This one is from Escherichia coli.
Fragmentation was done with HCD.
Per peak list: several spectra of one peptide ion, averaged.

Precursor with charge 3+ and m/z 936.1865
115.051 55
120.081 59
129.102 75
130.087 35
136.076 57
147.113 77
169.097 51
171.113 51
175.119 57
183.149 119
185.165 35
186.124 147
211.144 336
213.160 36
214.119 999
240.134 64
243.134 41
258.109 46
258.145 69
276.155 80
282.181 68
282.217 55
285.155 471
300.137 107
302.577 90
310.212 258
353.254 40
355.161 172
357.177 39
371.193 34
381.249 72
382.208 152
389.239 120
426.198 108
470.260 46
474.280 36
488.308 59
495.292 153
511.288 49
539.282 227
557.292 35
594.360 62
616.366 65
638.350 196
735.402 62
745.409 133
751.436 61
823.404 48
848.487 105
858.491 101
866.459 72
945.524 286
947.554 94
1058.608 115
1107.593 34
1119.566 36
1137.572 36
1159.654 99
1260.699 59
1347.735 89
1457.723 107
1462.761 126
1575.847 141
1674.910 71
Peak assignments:
  147.113 y1
  276.155 y2
  389.239 y3
  488.308 y4
  616.366 y5
  745.409 y6
  858.491 y7
  945.524 y8
  1058.608 y9
  1159.654 y10
  1260.699 y11
  1347.735 y12
  1462.761 y13
  1575.847 y14
  1674.910 y15
  115.051 b1
  214.119 b2
  285.155 b3
  382.208 b4
  495.292 b5
  594.360 b6
  129.102 y1-H2O
  130.087 y1-NH3
  258.145 y2-H2O
  186.124 a2
  169.097 int AP
  171.113 int VA
  183.149 int PL-CO
  185.165 int LV-CO
  211.144 int PL
  213.160 int LV
  240.134 int PAA
  243.134 int IE
  258.109 int EQ
  282.181 int APL
  310.212 int PLV
  355.161 int PAAD
  357.177 int EQV
  371.193 int IEQ
  381.249 int VAPL
  426.198 int PAADA
  470.260 int IEQV
  539.282 int PAADAL
Proposed sequence: [Carbamyl]-AVAPLVPAADALVLDSTTLSIEQVIEK
Confidence: 99%
Formula: C125H212N30O42
Calculated monoisotopic mass: 2805.5375 Da
Share of listed intensity explained: 80%
Backbone bonds with an ion: 21 of 26
Protein: Cytidylate kinase (cmk, P0A6I0)
Protein positions: 189-215
Taxon: Escherichia coli
Residues whose order the peaks leave open: P7-L12